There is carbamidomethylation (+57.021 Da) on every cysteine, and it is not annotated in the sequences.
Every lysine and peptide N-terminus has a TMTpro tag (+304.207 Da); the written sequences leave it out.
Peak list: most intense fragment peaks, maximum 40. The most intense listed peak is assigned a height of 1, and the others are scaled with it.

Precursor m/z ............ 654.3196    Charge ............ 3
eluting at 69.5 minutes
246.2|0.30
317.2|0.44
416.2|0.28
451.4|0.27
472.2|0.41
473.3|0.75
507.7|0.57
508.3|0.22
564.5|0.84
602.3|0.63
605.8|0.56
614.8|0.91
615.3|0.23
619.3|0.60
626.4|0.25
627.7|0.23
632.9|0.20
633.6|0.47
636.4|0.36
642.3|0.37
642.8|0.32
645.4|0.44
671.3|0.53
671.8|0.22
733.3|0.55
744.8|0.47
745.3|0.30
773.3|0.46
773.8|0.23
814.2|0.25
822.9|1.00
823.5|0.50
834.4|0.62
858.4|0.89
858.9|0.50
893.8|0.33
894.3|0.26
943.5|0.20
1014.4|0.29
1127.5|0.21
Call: ECGYEALTMEGVAAR (confidence 99%)
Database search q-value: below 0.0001
Organism: Streptomyces formicae
Neutral mass: 1959.937 Da
Peaks accounted for:
246.2: y2
317.2: y3
416.2: y4
473.3: y5
564.5: b7(2+)
602.3: y6
605.8: b8-H2O(2+)
614.8: b8(2+)
671.3: b9-H2O(2+)
733.3: y7
744.8: b10(2+)
773.3: b11(2+)
814.2: b4 or b12-H2O(2+)
822.9: b12(2+)
834.4: y8
858.4: b13(2+)
893.8: b14(2+)
943.5: b5
1014.4: b6
1127.5: b7

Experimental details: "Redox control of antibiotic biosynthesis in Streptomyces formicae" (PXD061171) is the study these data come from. organism=Streptomyces formicae. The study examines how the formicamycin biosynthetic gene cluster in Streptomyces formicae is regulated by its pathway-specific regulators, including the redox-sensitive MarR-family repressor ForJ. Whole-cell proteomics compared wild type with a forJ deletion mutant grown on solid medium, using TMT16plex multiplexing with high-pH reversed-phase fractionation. Recorded for this sample: material: whole-cell biomass; medium: SFM agar; time: 5 days growth. For digestion, trypsin was used. Recorded with CID fragmentation (instrument: Orbitrap Eclipse). The fragment scans are low resolution (about ±0.5 m/z).